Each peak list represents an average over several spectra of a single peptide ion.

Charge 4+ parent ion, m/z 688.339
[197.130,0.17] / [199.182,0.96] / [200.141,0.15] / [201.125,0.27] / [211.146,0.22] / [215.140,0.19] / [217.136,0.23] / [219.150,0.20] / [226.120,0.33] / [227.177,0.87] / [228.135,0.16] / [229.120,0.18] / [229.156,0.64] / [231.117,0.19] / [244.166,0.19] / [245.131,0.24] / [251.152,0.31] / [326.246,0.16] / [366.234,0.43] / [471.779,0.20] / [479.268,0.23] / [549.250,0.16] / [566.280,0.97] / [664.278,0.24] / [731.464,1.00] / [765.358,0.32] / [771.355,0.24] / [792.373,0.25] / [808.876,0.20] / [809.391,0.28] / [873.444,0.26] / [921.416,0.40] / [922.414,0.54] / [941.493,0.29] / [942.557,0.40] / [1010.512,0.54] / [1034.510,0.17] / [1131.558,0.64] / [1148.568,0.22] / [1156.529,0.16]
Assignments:
549.250	y4
664.278	y5
792.373	y6
921.416	y7
1034.510	y8
1131.558	y9
566.280	y9++
765.358	y12++
808.876	y13++
1156.529	y19++
771.355	y19+++
227.177	b2
326.246	b3
199.182	a2
201.125	internal IS
211.146	internal PI
Plausible peptides:
- LLVISDN(deam)KSYSPWDPIEKDEMNR	firm
Mods: deamidation on N7 | Bonds covered: 11 of 22 | Stretches of unproven order: S5-Y10, P12-D14, E20-R23

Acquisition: Organism of origin: Escherichia coli. Fragmented by HCD.